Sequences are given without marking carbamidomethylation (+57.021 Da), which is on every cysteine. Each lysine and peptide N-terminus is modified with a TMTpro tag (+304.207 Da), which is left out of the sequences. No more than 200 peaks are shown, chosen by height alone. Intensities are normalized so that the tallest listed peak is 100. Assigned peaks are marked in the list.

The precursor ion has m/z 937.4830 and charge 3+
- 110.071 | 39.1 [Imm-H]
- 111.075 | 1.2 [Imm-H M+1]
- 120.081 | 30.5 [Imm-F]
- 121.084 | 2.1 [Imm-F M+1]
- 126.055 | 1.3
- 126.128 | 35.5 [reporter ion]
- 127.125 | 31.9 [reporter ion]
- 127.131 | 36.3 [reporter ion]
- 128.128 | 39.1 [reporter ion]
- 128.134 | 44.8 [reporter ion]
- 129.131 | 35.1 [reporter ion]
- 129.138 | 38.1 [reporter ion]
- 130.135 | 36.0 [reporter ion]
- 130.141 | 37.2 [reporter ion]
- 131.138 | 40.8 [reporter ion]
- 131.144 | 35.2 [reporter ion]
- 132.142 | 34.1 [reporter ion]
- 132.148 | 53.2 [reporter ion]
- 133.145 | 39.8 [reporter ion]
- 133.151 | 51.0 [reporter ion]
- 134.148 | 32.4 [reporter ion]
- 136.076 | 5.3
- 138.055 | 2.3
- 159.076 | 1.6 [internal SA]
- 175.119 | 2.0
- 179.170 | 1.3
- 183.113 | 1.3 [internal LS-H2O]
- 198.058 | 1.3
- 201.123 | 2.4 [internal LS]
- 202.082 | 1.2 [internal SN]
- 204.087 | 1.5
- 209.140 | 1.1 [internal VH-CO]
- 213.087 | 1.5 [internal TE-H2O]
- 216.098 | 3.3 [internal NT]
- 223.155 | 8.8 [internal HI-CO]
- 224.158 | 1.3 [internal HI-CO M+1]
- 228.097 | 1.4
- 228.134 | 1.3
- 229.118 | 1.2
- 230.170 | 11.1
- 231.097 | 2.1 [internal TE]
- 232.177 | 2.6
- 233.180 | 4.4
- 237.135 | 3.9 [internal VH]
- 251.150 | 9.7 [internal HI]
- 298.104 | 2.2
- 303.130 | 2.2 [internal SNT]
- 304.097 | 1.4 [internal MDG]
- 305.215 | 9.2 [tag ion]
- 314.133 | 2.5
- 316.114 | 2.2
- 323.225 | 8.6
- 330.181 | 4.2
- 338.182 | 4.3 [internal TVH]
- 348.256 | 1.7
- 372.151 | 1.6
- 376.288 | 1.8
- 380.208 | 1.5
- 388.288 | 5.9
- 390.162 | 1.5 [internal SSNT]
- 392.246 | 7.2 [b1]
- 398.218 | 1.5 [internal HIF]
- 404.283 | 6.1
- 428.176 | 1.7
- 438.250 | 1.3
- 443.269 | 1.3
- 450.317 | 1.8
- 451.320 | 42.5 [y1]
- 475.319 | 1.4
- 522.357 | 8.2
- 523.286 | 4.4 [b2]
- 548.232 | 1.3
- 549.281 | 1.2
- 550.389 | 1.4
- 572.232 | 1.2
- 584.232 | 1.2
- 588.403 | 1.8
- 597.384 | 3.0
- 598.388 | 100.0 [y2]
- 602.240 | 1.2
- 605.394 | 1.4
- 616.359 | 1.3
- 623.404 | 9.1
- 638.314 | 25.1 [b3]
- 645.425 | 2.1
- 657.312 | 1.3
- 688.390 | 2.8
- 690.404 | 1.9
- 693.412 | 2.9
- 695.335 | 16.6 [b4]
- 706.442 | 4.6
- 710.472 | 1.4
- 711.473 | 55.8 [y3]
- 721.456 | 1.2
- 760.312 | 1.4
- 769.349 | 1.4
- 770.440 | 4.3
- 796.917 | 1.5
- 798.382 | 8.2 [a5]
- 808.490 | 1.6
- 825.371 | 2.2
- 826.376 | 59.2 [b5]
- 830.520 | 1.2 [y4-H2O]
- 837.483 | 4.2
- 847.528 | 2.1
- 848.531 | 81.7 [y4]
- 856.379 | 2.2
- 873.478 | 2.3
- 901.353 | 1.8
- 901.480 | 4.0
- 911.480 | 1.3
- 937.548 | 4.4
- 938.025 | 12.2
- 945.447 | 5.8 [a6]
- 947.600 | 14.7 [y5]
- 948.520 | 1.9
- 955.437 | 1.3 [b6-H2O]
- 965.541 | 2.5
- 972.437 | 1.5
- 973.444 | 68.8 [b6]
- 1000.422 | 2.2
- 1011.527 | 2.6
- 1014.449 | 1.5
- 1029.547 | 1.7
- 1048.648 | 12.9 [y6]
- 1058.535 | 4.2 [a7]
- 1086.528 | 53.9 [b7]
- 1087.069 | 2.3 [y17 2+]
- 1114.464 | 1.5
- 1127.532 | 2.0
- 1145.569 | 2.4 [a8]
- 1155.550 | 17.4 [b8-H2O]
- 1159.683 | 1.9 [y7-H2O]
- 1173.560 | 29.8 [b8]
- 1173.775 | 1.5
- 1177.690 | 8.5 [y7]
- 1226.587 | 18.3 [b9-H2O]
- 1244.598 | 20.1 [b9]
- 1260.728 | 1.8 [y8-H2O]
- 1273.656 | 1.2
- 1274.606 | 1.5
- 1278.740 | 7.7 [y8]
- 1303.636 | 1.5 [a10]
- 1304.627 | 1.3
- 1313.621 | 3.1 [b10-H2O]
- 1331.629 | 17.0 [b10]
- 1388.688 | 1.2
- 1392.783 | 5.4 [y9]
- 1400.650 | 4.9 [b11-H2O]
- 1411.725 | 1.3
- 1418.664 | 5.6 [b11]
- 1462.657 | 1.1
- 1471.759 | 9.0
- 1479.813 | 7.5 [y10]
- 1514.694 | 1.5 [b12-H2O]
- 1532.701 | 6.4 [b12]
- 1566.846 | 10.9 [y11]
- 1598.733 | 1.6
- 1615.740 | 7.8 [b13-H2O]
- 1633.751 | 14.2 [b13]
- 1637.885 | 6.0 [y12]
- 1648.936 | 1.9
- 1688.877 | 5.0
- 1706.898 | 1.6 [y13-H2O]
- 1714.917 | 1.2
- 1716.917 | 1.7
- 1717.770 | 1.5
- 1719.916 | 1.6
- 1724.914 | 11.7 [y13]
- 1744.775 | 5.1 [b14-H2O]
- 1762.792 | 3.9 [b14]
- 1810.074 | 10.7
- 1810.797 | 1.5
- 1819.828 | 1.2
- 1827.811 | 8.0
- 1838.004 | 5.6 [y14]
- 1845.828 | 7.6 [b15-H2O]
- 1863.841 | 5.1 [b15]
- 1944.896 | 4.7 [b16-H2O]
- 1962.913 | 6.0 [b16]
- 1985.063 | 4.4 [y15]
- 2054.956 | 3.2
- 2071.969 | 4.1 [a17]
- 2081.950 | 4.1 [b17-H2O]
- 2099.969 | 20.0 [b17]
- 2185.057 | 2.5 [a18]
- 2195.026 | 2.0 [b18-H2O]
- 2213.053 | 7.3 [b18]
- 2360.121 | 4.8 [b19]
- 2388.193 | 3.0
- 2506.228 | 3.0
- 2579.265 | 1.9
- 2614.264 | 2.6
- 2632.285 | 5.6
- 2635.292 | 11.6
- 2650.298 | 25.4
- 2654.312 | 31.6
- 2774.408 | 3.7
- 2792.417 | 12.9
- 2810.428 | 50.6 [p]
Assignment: SMDGMFLSASSNTETVHIFK (high, 99%)
Mods: only the fixed ones
Chemical formula: C111[13C]14H198N26[15N]4O38S2
Calculated mass: 2809.4276 Da
Error: -0.1 ppm
Bonds covered: 19 of 19
Neutral mass: 2809.427 Da
Order not shown by the fragments: none

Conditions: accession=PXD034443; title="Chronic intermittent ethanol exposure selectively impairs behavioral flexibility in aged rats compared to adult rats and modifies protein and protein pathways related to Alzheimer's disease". The sample derives from Rattus norvegicus. Sample conditions: material: hippocampus; time: young adult (8 weeks old at start); tmt mix: ethanol gavage and water gavage rats; fraction: 8. The proteins had been digested by trypsin. Spectra from Q Exactive HF.